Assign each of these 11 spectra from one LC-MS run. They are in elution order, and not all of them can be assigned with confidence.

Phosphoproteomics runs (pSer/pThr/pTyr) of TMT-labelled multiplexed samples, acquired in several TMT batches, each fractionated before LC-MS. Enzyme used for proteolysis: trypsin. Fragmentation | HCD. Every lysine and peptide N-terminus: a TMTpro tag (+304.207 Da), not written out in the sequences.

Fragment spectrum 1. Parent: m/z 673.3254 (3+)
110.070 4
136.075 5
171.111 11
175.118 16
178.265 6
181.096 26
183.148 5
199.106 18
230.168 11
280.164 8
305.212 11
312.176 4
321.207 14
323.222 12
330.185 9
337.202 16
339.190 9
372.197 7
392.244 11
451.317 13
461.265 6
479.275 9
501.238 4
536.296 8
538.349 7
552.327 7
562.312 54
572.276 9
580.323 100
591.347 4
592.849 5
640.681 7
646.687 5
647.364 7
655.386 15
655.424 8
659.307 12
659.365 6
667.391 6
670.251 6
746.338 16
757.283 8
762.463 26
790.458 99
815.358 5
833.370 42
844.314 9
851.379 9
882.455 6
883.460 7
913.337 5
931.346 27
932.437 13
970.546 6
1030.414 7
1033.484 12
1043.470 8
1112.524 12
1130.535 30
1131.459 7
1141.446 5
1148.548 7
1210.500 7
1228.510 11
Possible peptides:
1. SSTPLPTVSSSAENT[+79.9663]R [98%]
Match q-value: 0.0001 | Residues whose order the peaks leave open: P4-L5, A12-T15
Ion assignments:
* 175.118 = y1+
* 670.251 = y5+
* 757.283 = y6+
* 844.314 = y7+
* 931.346 = y8+
* 1030.414 = y9+
* 1131.459 = y10+
* 1228.510 = y11+
* 392.244 = b1+
* 479.275 = b2+
* 580.323 = b3+
* 790.458 = b5+
* 372.197 = y3-H3PO4+
* 501.238 = y4-H3PO4+
* 572.276 = y5-H3PO4+
* 659.307 = y6-H3PO4+
* 746.338 = y7-H3PO4+
* 833.370 = y8-H3PO4+
* 913.337 = y8-H2O+
* 932.437 = y9-H3PO4+
* 1033.484 = y10-H3PO4+
* 1130.535 = y11-H3PO4+
* 1210.500 = y11-H2O+
* 461.265 = b2-H2O+
* 562.312 = b3-H2O+
* 659.365 = b4-H2O+
* 970.546 = b7-H2O+
* 552.327 = a3+
* 762.463 = a5+
* 171.111 = int TP-CO
* 181.096 = int TP-H2O
* 199.106 = int TP
* 305.212 = intact tag

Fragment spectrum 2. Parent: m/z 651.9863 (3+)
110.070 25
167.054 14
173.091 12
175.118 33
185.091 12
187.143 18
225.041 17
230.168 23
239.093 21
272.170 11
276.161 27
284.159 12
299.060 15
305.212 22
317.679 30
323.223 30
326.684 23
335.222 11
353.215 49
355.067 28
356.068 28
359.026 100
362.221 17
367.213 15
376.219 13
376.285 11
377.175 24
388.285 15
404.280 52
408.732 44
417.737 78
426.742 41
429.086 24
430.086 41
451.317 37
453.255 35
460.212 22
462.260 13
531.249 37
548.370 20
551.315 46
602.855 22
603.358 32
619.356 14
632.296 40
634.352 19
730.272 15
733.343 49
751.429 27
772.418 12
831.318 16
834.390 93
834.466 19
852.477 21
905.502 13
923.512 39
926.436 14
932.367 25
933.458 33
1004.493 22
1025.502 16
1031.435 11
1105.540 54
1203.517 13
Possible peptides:
1. VM[+15.9949]TVTAVTTTAT[+79.9663]SDR [85%]
2. VM[+15.9949]TVTAVTTTATS[+79.9663]DR [15%]
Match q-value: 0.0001 | Residues whose order the peaks leave open: T3-V4, T10-T12, S13-D14
Ion assignments (best match):
* 175.118 = y1+
* 377.175 = y3+
* 730.272 = y6+
* 831.318 = y7+
* 932.367 = y8+
* 1031.435 = y9+
* 1203.517 = y11+
* 404.280 = b1+
* 551.315 = b2+
* 751.429 = b4+
* 852.477 = b5+
* 923.512 = b6+
* 460.212 = y4-H3PO4+
* 531.249 = y5-H3PO4+
* 632.296 = y6-H3PO4+
* 733.343 = y7-H3PO4+
* 834.390 = y8-H3PO4+
* 933.458 = y9-H3PO4+
* 1004.493 = y10-H3PO4+
* 1105.540 = y11-H3PO4+
* 634.352 = b3-H2O+
* 834.466 = b5-H2O+
* 905.502 = b6-H2O+
* 376.285 = a1+
* 173.091 = int TA
* 305.212 = intact tag

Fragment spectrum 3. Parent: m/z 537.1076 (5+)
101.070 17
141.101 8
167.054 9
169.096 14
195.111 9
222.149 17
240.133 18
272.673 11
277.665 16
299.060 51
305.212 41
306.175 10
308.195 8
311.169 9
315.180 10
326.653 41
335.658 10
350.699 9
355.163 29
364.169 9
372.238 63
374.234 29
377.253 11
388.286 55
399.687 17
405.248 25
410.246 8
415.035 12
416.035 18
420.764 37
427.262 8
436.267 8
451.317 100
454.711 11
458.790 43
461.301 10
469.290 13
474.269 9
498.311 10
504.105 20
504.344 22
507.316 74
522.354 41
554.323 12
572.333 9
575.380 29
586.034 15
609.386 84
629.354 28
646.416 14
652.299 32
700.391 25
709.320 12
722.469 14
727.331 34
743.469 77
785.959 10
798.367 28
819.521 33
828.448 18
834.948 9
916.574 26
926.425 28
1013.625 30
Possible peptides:
1. S[+79.9663]PTGAQPAAAKPPPLSAK [99%]
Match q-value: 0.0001 | Residues whose order the peaks leave open: S1-G4, P7-K11
Ion assignments:
* 451.317 = y1+
* 522.354 = y2+
* 609.386 = y3+
* 722.469 = y4+
* 819.521 = y5+
* 916.574 = y6+
* 458.790 = y6++
* 1013.625 = y7+
* 507.316 = y7++
* 586.034 = y12+++
* 727.331 = b4+
* 798.367 = b5+
* 926.425 = b6+
* 834.948 = b11++
* 504.344 = y2-H2O+
* 498.311 = y7-H2O++
* 572.333 = b3-H3PO4+
* 652.299 = b3-H2O+
* 629.354 = b4-H3PO4+
* 709.320 = b4-H2O+
* 700.391 = b5-H3PO4+
* 828.448 = b6-H3PO4+
* 785.959 = b11-H3PO4++
* 141.101 = int PA-CO
* 169.096 = int PA
* 195.111 = int PP
* 240.133 = int PAA
* 308.195 = int PPL
* 311.169 = int PAAA
* 405.248 = int PPPL
* 575.380 = int AAK
* 646.416 = int AAAK
* 743.469 = int PAAAK
* 101.070 = imm Q
* 305.212 = intact tag

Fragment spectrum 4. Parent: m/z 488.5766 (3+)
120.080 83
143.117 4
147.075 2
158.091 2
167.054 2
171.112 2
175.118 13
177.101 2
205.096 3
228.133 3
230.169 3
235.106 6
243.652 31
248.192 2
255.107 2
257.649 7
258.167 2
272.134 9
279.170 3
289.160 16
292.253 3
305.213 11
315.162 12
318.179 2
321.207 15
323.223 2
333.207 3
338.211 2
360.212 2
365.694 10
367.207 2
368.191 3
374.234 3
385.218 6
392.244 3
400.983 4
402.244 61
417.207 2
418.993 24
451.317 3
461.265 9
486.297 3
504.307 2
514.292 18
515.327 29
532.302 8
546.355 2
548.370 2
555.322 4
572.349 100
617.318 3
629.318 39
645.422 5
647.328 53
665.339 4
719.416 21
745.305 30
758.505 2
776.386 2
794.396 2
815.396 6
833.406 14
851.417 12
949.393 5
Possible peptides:
1. SS[+79.9663]ADFGLLNR [95%]
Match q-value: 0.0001 | Residues whose order the peaks leave open: S2-D4
Ion assignments:
* 175.118 = y1+
* 289.160 = y2+
* 402.244 = y3+
* 515.327 = y4+
* 258.167 = y4++
* 572.349 = y5+
* 719.416 = y6+
* 360.212 = y6++
* 392.244 = b1+
* 745.305 = b4+
* 949.393 = b6+
* 158.091 = y1-NH3+
* 272.134 = y2-NH3+
* 385.218 = y3-NH3+
* 555.322 = y5-NH3+
* 461.265 = b2-H3PO4+
* 532.302 = b3-H3PO4+
* 647.328 = b4-H3PO4+
* 794.396 = b5-H3PO4+
* 851.417 = b6-H3PO4+
* 143.117 = int GL-CO
* 171.112 = int GL
* 177.101 = int FG-CO
* 205.096 = int FG
* 228.133 = int LN
* 318.179 = int FGL
* 120.080 = imm F
* 305.213 = intact tag

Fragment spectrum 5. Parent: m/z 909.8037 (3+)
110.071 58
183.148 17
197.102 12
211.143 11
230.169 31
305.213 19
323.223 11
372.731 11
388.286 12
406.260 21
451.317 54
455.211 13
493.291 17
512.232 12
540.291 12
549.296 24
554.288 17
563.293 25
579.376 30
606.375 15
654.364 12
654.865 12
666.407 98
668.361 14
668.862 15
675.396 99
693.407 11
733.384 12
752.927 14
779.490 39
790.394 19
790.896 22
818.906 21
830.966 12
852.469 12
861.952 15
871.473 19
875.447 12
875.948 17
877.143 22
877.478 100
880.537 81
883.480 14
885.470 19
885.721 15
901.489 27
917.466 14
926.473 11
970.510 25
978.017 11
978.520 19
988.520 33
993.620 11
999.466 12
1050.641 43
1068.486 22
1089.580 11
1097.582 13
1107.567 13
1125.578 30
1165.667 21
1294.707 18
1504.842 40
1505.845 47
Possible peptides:
1. TSLS[+79.9663]PESHPIEDGITLSQK [98%]
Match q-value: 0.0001 | Residues whose order the peaks leave open: P5-E6, S7-H8, P9-I10
Ion assignments:
* 451.317 = y1+
* 579.376 = y2+
* 666.407 = y3+
* 779.490 = y4+
* 880.537 = y5+
* 993.620 = y6+
* 1050.641 = y7+
* 1165.667 = y8+
* 1294.707 = y9+
* 1504.842 = y11+
* 752.927 = y11++
* 978.017 = y15++
* 406.260 = b1+
* 493.291 = b2+
* 606.375 = b3+
* 999.466 = b6+
* 675.396 = b4-H3PO4+
* 901.489 = b6-H3PO4+
* 988.520 = b7-H3PO4+
* 1068.486 = b7-H2O+
* 1125.578 = b8-H3PO4+
* 563.293 = b8-H3PO4++
* 668.361 = b10-H3PO4++
* 790.394 = b12-H3PO4++
* 818.906 = b13-H3PO4++
* 875.447 = b14-H3PO4++
* 877.143 = prec-H3PO4+++
* 183.148 = int PI-CO
* 211.143 = int PI
* 455.211 = int PIED
* 512.232 = int PIEDG
* 110.071 = imm H
* 305.213 = intact tag
* 668.862 = b10-H3PO4++ 13C
* 790.896 = b12-H3PO4++ 13C
* 875.948 = b14-H3PO4++ 13C
* 978.520 = y15++ 13C
* 1505.845 = y11+ 13C

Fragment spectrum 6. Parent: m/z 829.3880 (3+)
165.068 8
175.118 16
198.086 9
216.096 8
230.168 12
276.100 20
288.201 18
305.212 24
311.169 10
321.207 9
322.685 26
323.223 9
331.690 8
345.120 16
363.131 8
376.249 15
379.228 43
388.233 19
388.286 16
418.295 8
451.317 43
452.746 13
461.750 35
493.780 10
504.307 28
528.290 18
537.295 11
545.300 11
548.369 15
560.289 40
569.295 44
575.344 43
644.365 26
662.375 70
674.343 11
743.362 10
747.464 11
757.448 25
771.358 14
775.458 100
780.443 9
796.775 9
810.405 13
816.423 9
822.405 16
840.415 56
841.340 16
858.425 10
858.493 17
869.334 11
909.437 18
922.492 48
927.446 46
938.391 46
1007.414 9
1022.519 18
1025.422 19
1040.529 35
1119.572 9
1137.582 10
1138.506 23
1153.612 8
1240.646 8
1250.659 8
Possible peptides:
1. AQASLM[+15.9949]QSLLSPS[+79.9663]ETSS[+79.9663]LR [30%]
2. AQASLM[+15.9949]QSLLSPS[+79.9663]ETS[+79.9663]SLR [25%]
3. AQASLM[+15.9949]QSLLSPS[+79.9663]ET[+79.9663]SSLR [20%]
4. AQASLM[+15.9949]QSLLS[+79.9663]PSETSS[+79.9663]LR [10%]
Ion assignments (best match):
* 175.118 = y1+
* 288.201 = y2+
* 376.249 = b1+
* 504.307 = b2+
* 575.344 = b3+
* 662.375 = b4+
* 775.458 = b5+
* 922.492 = b6+
* 1137.582 = b8+
* 1250.659 = b9+
* 545.300 = y5-H3PO4+
* 674.343 = y6-H3PO4+
* 841.340 = y7-H3PO4+
* 938.391 = y8-H3PO4+
* 1025.422 = y9-H3PO4+
* 1138.506 = y10-H3PO4+
* 644.365 = b4-H2O+
* 757.448 = b5-H2O+
* 858.493 = b6-CH4SO+
* 1119.572 = b8-H2O+
* 747.464 = a5+
* 198.086 = int QS-H2O
* 216.096 = int QS
* 276.100 = int M[+15.9949]Q
* 345.120 = int M[+15.9949]QS-H2O
* 363.131 = int M[+15.9949]QS
* 305.212 = intact tag

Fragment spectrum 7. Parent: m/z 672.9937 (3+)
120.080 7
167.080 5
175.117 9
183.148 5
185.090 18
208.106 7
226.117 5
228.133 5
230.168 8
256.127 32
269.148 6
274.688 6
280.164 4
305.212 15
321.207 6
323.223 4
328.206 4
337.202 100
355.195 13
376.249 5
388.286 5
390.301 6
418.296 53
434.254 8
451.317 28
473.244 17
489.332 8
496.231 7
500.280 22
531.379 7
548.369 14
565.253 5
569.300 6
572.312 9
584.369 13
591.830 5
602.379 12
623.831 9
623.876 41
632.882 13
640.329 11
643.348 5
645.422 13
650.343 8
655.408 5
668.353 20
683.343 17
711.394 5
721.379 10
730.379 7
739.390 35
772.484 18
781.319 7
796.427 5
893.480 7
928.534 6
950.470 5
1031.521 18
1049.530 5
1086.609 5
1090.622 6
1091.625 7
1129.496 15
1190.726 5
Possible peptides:
1. IPSAVSS[+79.9663]PLNS[+79.9663]PLDR [80%]
2. IPSAVS[+79.9663]SPLNS[+79.9663]PLDR [20%]
Ion assignments (best match):
* 175.117 = y1+
* 500.280 = y4+
* 781.319 = y6+
* 496.231 = y8++
* 418.296 = b1+
* 602.379 = b3+
* 772.484 = b5+
* 569.300 = y5-H3PO4+
* 683.343 = y6-H3PO4+
* 796.427 = y7-H3PO4+
* 893.480 = y8-H3PO4+
* 584.369 = b3-H2O+
* 655.408 = b4-H2O+
* 928.534 = b7-H3PO4+
* 390.301 = a1+
* 640.329 = prec-H3PO4+++
* 256.127 = int PSA
* 355.195 = int PSAV
* 305.212 = intact tag

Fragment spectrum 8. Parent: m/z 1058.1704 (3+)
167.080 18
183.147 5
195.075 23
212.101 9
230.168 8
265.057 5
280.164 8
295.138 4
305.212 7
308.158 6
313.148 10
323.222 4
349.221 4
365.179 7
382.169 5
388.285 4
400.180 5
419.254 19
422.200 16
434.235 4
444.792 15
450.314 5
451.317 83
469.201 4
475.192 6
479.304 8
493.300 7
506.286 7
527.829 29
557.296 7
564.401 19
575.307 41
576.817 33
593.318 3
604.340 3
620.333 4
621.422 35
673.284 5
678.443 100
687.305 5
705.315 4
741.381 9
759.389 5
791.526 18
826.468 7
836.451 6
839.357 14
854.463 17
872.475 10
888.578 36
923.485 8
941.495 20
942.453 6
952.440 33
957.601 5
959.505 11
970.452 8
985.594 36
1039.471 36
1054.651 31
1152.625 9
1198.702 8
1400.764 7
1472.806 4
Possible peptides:
1. NSS[+79.9663]PSISPNTSFASDGSPS[+79.9663]PLGGIK [98%]
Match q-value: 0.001 | Residues whose order the peaks leave open: P4-I6, S7-G16, P18-S19
Ion assignments:
* 451.317 = y1+
* 564.401 = y2+
* 621.422 = y3+
* 678.443 = y4+
* 791.526 = y5+
* 888.578 = y6+
* 444.792 = y6++
* 1152.625 = y8+
* 576.817 = y8++
* 620.333 = y9++
* 419.254 = b1+
* 506.286 = b2+
* 673.284 = b3+
* 970.452 = b6+
* 957.601 = y7-H3PO4+
* 479.304 = y7-H3PO4++
* 1054.651 = y8-H3PO4+
* 527.829 = y8-H3PO4++
* 1198.702 = y10-H3PO4+
* 1400.764 = y12-H3PO4+
* 575.307 = b3-H3PO4+
* 759.389 = b5-H3PO4+
* 839.357 = b5-H2O+
* 872.475 = b6-H3PO4+
* 952.440 = b6-H2O+
* 959.505 = b7-H3PO4+
* 1039.471 = b7-H2O+
* 942.453 = a6+
* 212.101 = int PN
* 265.057 = int S[+79.9663]P
* 295.138 = int PNT-H2O
* 313.148 = int PNT
* 400.180 = int SPNT
* 475.192 = int PS[+79.9663]PL
* 305.212 = intact tag

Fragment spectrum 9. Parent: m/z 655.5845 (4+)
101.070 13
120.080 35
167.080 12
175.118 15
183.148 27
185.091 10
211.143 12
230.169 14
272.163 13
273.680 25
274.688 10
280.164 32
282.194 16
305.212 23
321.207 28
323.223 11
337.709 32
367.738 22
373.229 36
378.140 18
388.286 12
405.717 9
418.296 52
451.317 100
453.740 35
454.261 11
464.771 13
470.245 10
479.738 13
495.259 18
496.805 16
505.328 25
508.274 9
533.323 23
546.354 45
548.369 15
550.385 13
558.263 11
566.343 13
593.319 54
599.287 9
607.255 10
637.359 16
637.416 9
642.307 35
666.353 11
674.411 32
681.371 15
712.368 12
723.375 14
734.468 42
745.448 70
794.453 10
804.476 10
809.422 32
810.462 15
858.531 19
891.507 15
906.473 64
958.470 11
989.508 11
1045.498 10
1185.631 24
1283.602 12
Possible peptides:
1. IQQALTS[+79.9663]PLPVT[+79.9663]PPLEGTHR [95%]
2. IQQALT[+79.9663]SPLPVT[+79.9663]PPLEGTHR [5%]
Residues whose order the peaks leave open: T6-L9, P10-T12, G17-H19
Ion assignments (best match):
* 175.118 = y1+
* 470.245 = y4+
* 599.287 = y5+
* 712.368 = y6+
* 809.422 = y7+
* 906.473 = y8+
* 453.740 = y8++
* 1283.602 = y11+
* 642.307 = y11++
* 418.296 = b1+
* 546.354 = b2+
* 674.411 = b3+
* 745.448 = b4+
* 858.531 = b5+
* 989.508 = y9-H3PO4+
* 495.259 = y9-H3PO4++
* 1185.631 = y11-H3PO4+
* 593.319 = y11-H3PO4++
* 378.140 = int S[+79.9663]PL
* 101.070 = imm Q
* 305.212 = intact tag

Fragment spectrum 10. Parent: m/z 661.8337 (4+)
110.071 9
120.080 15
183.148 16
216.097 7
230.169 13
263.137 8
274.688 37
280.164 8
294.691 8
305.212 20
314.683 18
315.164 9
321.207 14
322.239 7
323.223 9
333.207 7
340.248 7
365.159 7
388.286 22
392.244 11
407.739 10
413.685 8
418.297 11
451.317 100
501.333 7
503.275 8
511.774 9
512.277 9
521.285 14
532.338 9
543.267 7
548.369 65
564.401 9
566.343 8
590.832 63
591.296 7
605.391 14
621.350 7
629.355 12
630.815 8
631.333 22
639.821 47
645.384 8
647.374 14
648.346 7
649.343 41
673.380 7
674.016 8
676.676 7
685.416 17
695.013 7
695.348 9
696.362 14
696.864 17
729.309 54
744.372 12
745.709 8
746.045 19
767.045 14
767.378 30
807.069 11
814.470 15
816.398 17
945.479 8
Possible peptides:
1. SEQPLS[+79.9663]QVLPSLS[+79.9663]PEHK [70%]
2. SEQPLS[+79.9663]QVLPS[+79.9663]LSPEHK [25%]
Ion assignments (best match):
* 451.317 = y1+
* 294.691 = y2++
* 814.470 = y4+
* 407.739 = y4++
* 591.296 = y7++
* 639.821 = y8++
* 696.362 = y9++
* 392.244 = b1+
* 521.285 = b2+
* 649.343 = b3+
* 590.832 = y8-H3PO4++
* 630.815 = y8-H2O++
* 647.374 = y9-H3PO4++
* 503.275 = b2-H2O+
* 631.333 = b3-H2O+
* 621.350 = a3+
* 110.071 = imm H
* 305.212 = intact tag
* 696.864 = y9++ 13C

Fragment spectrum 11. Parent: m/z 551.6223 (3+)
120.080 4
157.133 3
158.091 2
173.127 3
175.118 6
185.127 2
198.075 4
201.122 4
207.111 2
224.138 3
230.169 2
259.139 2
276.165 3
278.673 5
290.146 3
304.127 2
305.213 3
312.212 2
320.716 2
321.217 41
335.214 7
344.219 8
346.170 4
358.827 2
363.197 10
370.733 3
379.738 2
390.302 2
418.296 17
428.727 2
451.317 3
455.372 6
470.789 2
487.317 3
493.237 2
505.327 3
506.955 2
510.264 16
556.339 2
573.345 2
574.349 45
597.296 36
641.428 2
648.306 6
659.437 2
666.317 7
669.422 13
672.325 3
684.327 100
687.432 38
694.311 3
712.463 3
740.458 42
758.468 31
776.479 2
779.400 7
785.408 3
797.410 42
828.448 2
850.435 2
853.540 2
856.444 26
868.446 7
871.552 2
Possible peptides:
1. LSS[+79.9663]LALSSFSTR [95%]
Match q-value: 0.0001 | Residues whose order the peaks leave open: none
Ion assignments:
* 175.118 = y1+
* 276.165 = y2+
* 363.197 = y3+
* 510.264 = y4+
* 597.296 = y5+
* 684.327 = y6+
* 797.410 = y7+
* 868.446 = y8+
* 418.296 = b1+
* 505.327 = b2+
* 672.325 = b3+
* 785.408 = b4+
* 856.444 = b5+
* 158.091 = y1-NH3+
* 259.139 = y2-NH3+
* 346.170 = y3-NH3+
* 493.237 = y4-NH3+
* 290.146 = y5-H2O++
* 666.317 = y6-H2O+
* 779.400 = y7-H2O+
* 850.435 = y8-H2O+
* 487.317 = b2-H2O+
* 574.349 = b3-H3PO4+
* 687.432 = b4-H3PO4+
* 758.468 = b5-H3PO4+
* 871.552 = b6-H3PO4+
* 390.302 = a1+
* 828.448 = a5+
* 157.133 = int LA-CO
* 173.127 = int LS-CO
* 185.127 = int LA
* 201.122 = int LS
* 120.080 = imm F
* 305.213 = intact tag